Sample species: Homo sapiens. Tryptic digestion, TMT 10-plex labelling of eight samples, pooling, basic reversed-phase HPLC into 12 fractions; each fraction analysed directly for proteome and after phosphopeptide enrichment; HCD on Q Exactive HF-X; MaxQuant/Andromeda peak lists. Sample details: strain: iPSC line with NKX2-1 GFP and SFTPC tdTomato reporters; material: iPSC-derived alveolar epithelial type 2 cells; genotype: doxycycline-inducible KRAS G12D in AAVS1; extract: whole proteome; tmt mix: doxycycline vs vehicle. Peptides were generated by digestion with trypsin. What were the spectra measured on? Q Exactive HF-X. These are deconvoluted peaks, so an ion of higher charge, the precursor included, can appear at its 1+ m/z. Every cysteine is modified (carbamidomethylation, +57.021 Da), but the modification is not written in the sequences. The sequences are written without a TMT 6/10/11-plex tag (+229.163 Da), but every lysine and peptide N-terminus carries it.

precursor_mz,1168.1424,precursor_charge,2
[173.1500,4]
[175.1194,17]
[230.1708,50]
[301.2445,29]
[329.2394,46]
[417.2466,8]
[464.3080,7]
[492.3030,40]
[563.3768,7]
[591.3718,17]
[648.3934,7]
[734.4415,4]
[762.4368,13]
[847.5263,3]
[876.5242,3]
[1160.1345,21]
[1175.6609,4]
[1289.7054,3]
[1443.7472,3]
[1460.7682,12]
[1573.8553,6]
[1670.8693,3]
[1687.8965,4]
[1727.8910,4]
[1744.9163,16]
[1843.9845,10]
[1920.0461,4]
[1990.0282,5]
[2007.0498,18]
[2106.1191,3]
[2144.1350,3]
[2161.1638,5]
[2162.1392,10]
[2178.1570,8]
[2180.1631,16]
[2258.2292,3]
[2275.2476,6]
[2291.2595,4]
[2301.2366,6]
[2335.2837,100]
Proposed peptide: VYVGNLGNNGNKTELER [very strong]
Mods: only the fixed ones
Precursor mass error: +0.2 ppm
Bonds covered: 10 of 16
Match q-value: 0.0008
Organism: Homo sapiens
Precursor neutral mass: 2334.270 Da
Order not shown by the fragments: G7-N8, G10-E14, L15-E16
Annotated peaks:
  2335.2837 precursor+
  230.1708 tag ion
  329.2394 b1+
  492.3030 b2+
  301.2445 a1+
  2007.0498 y16+
  175.1194 y1+
  591.3718 b3+
  1744.9163 y14+
  762.4368 b5+
  1460.7682 y11+
  1843.9845 y15+
  417.2466 y3+
  648.3934 b4+
  464.3080 a2+
  563.3768 a3+
  1573.8553 y12+
  1990.0282 y16-NH3+
  2161.1638 b16+
  1687.8965 y13+
  1727.8910 y14-NH3+
  1175.6609 y8+
  734.4415 a5+
  1289.7054 y9+
  1443.7472 y11-NH3+
  1670.8693 y13-NH3+
  2144.1350 b16-NH3+